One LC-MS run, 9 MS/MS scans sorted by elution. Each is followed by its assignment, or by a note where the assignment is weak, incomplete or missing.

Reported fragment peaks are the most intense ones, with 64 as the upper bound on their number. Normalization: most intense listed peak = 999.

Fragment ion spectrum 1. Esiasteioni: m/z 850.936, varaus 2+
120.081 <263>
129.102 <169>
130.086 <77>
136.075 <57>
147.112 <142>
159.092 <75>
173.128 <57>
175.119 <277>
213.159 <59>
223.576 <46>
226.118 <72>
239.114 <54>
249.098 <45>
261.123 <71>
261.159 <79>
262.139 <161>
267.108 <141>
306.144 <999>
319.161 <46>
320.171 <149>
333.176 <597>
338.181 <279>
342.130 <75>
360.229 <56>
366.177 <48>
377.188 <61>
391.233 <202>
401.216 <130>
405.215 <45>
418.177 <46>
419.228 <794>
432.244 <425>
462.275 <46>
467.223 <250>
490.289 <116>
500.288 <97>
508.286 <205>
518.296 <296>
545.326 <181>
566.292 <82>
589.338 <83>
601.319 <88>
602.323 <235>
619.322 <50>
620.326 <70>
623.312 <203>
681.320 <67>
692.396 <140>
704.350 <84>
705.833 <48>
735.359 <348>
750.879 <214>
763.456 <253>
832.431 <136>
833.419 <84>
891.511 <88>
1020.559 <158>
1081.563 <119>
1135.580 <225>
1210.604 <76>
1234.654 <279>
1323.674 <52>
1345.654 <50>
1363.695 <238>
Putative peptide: SLHEVDEQPQHLLR
Estimated confidence: 0.99
Modified residues: none | Explained intensity: 25% | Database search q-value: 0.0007
Annotation:
338.181: b3
1234.654: y10
175.119: y1
763.456: y6
467.223: b4
1363.695: y11
1135.580: y9
750.879: y12(2+)
1020.559: y8
320.171: b3-18
891.511: y7
566.292: b5
681.320: b6
173.128: a2
366.177: HEV internal

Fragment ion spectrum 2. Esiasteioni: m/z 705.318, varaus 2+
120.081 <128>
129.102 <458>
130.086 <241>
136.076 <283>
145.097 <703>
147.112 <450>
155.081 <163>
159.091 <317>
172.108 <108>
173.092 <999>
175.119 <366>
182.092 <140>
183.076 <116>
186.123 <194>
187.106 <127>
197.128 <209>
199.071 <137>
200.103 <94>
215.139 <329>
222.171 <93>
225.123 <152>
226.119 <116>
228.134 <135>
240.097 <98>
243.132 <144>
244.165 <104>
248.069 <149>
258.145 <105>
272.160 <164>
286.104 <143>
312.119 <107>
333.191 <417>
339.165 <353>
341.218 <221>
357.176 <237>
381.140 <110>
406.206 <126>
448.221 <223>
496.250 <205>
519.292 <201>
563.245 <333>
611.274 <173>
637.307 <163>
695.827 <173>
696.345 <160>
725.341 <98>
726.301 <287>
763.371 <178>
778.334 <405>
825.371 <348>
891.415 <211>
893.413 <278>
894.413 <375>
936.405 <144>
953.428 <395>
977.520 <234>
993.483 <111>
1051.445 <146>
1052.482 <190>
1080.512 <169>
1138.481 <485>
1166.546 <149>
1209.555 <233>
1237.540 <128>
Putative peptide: TAVSC[Carbamidomethyl]LSQN[Deamidated]DWK
Estimated confidence: 0.99
Modified residues: carbamidomethylation on C5 and deamidation on N9 | Explained intensity: 41% | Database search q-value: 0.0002
Annotation:
173.092: b2
145.097: a2
1138.481: y9
129.102: y1-18
147.112: y1
333.191: y2
778.334: y6
563.245: y4
159.091: immonium W
130.086: y1-17
448.221: y3
891.415: y7
272.160: b3
155.081: b2-18
1051.445: y8
1237.540: y10
258.145: AVS internal
244.165: a3

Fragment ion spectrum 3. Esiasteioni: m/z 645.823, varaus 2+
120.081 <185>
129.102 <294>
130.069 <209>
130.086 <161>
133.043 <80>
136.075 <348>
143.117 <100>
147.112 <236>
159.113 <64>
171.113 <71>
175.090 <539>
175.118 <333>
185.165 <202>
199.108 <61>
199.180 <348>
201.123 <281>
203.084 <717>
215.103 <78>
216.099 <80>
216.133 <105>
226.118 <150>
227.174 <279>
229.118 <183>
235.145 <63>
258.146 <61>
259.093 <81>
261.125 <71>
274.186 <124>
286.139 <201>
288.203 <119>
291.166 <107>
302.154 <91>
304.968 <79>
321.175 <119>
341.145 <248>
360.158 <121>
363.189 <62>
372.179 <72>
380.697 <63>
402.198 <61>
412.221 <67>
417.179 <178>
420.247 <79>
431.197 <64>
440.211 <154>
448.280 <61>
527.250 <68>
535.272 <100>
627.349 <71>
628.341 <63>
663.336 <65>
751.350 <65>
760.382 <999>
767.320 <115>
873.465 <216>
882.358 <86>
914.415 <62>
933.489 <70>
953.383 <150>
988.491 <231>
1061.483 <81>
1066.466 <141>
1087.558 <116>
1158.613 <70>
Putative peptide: MAVDLPQDVSSK as its M+1 isotope
Estimated confidence: 0.99
Modified residues: none | Explained intensity: 58% | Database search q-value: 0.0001
Annotation:
760.382: y7
203.084: b2
175.090: a2
129.102: y1-18
201.123: DL-28 internal
341.145: PQD internal
147.112: y1
988.491: y9
873.465: y8
286.139: AVD internal
229.118: DL internal
417.179: b4
130.086: y1-17
440.211: PQDV internal
226.118: PQ internal
321.175: y3
1087.558: y10
216.133: y2-18
143.117: AV-28 internal
535.272: y5
302.154: b3
420.247: y4
215.103: VD internal
372.179: y7-17(2+)
171.113: AV internal
1158.613: y11
663.336: y6
380.697: y7(2+)

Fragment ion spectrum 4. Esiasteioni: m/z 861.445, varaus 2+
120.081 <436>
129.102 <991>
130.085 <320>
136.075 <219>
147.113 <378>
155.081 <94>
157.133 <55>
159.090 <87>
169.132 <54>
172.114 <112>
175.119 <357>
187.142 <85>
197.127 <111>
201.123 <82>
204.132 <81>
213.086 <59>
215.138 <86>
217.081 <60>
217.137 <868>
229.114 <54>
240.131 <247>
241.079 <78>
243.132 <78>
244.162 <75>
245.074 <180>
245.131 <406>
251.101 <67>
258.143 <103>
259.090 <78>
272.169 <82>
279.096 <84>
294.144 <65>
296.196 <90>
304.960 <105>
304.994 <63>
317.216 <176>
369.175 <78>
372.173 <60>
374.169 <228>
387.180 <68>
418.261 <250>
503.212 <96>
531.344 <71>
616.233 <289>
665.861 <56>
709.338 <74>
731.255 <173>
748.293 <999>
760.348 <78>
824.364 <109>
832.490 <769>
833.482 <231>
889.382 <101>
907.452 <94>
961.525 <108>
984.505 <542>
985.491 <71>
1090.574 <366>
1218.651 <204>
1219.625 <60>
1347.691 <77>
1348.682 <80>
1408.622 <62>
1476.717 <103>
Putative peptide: MLEEKEEPGFLTGLK as its M+1 isotope
Estimated confidence: 0.99
Modified residues: none | Explained intensity: 60% | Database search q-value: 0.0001
Annotation:
129.102: y1-18
217.137: a2
832.490: y8
120.081: immonium F
245.131: b2
147.113: y1
1090.574: y10
130.085: y1-17
418.261: y4
240.131: EK-18 internal
374.169: b3
1218.651: y11
317.216: y3
197.127: LT-18 internal
961.525: y9
258.143: EK internal
1476.717: y13
889.382: b7
503.212: b4
155.081: PG internal
215.138: LT internal
187.142: LT-28 internal
259.090: EE internal
241.079: EE-18 internal
369.175: EEK-18 internal
243.132: LE internal
760.348: b6
1347.691: y12
531.344: y5
387.180: EEK internal
372.173: LEE internal
665.861: y12-17(2+)

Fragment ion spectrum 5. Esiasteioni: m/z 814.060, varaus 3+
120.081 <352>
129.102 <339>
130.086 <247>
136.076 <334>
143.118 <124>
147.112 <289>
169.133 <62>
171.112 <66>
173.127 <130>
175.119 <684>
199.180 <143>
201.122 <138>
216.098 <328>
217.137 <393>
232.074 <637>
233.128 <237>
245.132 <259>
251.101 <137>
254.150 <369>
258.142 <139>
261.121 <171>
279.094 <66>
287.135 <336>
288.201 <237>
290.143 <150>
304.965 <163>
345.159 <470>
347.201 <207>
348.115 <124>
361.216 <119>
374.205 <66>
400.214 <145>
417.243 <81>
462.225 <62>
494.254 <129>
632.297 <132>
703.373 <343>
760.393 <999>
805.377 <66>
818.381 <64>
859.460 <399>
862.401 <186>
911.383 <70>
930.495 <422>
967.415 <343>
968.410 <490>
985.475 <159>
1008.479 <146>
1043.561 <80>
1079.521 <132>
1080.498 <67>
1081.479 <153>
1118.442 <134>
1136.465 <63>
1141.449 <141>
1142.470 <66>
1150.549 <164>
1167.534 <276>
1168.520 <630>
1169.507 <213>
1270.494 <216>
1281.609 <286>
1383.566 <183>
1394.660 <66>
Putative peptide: SQALSSSSDEGSPYLAVGGALDATR as its M+1 isotope
Estimated confidence: 0.90
Modified residues: none | Explained intensity: 31% | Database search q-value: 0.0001
Annotation:
760.393: y8
175.119: y1
930.495: y10
859.460: y9
703.373: y7
287.135: b3
136.076: immonium Y
216.098: b2
347.201: y3
400.214: b4
1118.442: b12-18
374.205: PYL internal
1136.465: b12
462.225: y4

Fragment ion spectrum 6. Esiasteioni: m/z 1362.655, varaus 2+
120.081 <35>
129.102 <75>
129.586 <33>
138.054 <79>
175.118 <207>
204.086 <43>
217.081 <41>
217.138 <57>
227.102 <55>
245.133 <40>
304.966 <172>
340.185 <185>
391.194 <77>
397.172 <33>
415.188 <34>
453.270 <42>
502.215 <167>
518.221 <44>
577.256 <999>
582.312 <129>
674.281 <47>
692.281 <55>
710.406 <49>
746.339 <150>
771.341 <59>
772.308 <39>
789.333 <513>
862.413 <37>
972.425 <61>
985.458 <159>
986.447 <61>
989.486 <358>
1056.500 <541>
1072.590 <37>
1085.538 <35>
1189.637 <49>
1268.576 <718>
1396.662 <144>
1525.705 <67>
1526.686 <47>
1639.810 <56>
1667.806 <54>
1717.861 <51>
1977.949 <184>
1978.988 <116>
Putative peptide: unknown

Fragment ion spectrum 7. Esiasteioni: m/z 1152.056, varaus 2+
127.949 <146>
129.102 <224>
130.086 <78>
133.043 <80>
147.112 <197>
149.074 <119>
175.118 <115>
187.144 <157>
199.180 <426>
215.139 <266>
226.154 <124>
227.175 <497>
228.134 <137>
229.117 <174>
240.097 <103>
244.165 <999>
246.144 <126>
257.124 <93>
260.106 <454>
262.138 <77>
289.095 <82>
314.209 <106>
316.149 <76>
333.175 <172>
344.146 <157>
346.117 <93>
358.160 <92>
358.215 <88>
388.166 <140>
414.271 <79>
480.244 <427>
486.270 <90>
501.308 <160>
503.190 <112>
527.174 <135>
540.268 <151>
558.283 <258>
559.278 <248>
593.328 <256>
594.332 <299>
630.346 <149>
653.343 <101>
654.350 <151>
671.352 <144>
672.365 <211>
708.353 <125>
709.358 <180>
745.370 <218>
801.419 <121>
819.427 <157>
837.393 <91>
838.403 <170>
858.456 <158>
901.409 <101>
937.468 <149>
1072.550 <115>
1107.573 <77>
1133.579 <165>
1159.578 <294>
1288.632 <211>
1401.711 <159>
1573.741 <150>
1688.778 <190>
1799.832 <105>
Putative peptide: LIMQQDGDLESDVIDESGIPK as its M+1 isotope
Estimated confidence: 0.99
Modified residues: none | Explained intensity: 45% | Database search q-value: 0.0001
Annotation:
244.165: y2
227.175: b2
199.180: a2
1159.578: y11
129.102: y1-18
745.370: y7
1288.632: y12
147.112: y1
1688.778: y16
501.308: y5
1401.711: y13
858.456: y8
1573.741: y15
630.346: y6
388.166: MQQ internal
226.154: y2-18
1072.550: y10
503.190: MQQD internal
1799.832: y17-17
901.409: b8
358.160: DLE internal
486.270: b4
358.215: b3
414.271: y4
130.086: y1-17

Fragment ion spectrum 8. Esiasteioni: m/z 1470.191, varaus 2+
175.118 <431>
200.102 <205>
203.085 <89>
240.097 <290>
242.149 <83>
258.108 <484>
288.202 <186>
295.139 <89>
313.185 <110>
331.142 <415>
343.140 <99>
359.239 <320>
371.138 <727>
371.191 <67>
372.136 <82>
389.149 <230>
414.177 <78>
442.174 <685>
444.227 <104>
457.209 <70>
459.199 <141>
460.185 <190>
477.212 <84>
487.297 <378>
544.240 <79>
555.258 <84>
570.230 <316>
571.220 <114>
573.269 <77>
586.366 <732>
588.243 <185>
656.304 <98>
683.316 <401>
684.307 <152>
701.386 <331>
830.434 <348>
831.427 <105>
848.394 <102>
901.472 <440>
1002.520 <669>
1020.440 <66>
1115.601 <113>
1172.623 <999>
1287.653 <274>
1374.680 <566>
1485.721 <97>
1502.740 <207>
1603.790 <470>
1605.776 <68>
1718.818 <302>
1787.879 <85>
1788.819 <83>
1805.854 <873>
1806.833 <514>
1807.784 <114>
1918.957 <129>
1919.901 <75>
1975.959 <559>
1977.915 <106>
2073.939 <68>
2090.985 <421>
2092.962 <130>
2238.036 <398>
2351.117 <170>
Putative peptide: EQMAQLFDGLSDTQSDGLTAEDVQALR as its M+1 isotope
Estimated confidence: 0.99
Modified residues: none | Explained intensity: 86% | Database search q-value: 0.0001
Annotation:
1172.623: y11
1805.854: y17
586.366: y5
371.138: b3-18
442.174: b4-18
1002.520: y9
1374.680: y13
1975.959: y19
258.108: b2
1603.790: y15
901.472: y8
175.118: y1
2090.985: y20
331.142: QMA internal
683.316: b6-18
2238.036: y21
487.297: y4
830.434: y7
701.386: y6
359.239: y3
570.230: b5-18
1718.818: y16
240.097: b2-18
1287.653: y12
389.149: b3
1502.740: y14
200.102: AQ internal
460.185: b4
288.202: y2
588.243: b5
2351.117: y22
459.199: QMAQ internal
571.220: b5-17
1115.601: y10
313.185: AQL internal
444.227: MAQL internal
848.394: b7
1485.721: y14-17
203.085: MA internal
1788.819: y17-17
242.149: QL internal
2073.939: y20-17
1020.440: b9

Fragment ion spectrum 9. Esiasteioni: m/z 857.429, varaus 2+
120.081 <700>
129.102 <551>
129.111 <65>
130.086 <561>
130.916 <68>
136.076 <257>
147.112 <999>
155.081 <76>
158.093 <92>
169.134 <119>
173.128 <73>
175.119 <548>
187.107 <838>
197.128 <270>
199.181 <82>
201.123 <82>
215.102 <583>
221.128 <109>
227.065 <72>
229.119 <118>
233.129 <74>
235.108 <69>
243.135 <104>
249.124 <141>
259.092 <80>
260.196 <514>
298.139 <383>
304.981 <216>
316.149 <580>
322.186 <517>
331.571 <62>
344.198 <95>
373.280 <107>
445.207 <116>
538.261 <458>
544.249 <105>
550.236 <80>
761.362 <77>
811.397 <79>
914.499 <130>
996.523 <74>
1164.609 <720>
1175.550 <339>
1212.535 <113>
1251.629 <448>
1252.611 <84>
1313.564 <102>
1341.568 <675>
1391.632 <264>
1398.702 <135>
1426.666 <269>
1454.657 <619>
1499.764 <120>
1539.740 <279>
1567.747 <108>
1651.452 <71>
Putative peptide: DVTFSPATIEEELIK + a sodium ion in place of a proton (+21.982 Da) (site open)
Estimated confidence: 0.90
Annotation:
147.112: y1
187.107: a2
1164.609: y10
120.081: immonium F
1341.568: b12
1454.657: b13
215.102: b2
316.149: b3
130.086: y1-17
129.102: y1-18
260.196: y2
1251.629: y11
298.139: b3-18
1426.666: a13
249.124: TF internal
1398.702: y12
1499.764: y13
445.207: b4-18
1212.535: b11
221.128: TF-28 internal
1567.747: b14
373.280: y3
243.135: EL internal
201.123: VT internal
259.092: EE internal
996.523: y8
173.128: VT-28 internal
235.108: FS internal

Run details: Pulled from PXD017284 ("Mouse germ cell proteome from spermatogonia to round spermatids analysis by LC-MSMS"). Species of origin: Mus musculus. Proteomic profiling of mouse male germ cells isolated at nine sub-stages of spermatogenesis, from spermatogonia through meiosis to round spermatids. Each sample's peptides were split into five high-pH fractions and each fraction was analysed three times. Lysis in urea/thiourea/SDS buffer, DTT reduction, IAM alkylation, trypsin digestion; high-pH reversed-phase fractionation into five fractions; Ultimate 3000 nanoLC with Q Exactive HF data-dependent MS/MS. Recorded for this sample: material: male germ cells; time: round spermatids; fraction: fraction 1. The protease used was trypsin. Acquired on Q Exactive HF with HCD.